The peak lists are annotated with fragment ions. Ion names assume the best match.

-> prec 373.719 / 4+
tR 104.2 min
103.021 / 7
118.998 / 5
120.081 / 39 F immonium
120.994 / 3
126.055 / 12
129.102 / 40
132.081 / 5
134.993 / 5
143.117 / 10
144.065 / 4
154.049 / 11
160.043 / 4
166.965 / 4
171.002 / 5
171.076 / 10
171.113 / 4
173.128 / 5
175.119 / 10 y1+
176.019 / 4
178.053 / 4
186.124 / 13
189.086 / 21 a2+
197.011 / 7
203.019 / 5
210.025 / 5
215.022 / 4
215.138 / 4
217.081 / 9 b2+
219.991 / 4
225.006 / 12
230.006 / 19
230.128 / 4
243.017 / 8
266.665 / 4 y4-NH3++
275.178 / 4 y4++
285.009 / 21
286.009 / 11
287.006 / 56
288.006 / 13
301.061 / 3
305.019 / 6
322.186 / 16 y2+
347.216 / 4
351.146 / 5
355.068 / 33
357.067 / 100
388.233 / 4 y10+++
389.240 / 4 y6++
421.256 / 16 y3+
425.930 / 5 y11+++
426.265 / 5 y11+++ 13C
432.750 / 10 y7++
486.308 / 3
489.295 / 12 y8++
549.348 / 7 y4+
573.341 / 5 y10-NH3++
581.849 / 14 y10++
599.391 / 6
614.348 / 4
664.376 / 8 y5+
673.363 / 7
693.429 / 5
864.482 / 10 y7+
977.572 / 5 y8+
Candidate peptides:
#1 SELGKLSLDKVFR, probability 99%
Mods: none
Elemental formula: C67H114N18O20
Monoisotopic mass: 1490.8457 Da
Backbone bonds with an ion: 10 of 12
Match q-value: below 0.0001

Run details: Species in the dataset: Homo sapiens and Mus musculus. Peptides were produced with trypsin as the protease. MS instrument: Q Exactive.